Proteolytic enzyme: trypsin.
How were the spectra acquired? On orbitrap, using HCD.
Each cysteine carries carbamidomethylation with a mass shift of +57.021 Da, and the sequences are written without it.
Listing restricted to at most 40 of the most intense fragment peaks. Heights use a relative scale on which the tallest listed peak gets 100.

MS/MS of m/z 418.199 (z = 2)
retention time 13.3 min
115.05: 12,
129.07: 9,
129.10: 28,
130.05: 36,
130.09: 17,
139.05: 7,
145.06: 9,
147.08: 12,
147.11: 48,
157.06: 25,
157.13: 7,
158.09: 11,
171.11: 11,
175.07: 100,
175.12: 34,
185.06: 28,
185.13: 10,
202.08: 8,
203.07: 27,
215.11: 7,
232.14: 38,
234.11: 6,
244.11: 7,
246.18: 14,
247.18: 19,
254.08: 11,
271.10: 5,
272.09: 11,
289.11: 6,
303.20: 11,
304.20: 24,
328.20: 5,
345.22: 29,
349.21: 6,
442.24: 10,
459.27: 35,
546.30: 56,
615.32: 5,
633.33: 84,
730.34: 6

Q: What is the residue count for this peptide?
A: 8 amino acid residues.

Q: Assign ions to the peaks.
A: 175.12 [y1] | 232.14 [y2] | 345.22 [y3] | 459.27 [y4] | 546.30 [y5] | 633.33 [y6] | 203.07 [b2] | 158.09 [y1-NH3] | 215.11 [y2-NH3] | 328.20 [y3-NH3] | 442.24 [y4-NH3] | 615.32 [y6-H2O] | 185.06 [b2-H2O] | 272.09 [b3-H2O] | 175.07 [a2] | 171.11 [internal-LG] | 202.08 [internal-SN] | 271.10 [internal-SSN-H2O] | 289.11 [internal-SSN]

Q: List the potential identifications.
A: DSSSNLGR [99%]

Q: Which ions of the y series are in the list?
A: y1, y2, y3, y4, y5 and y6.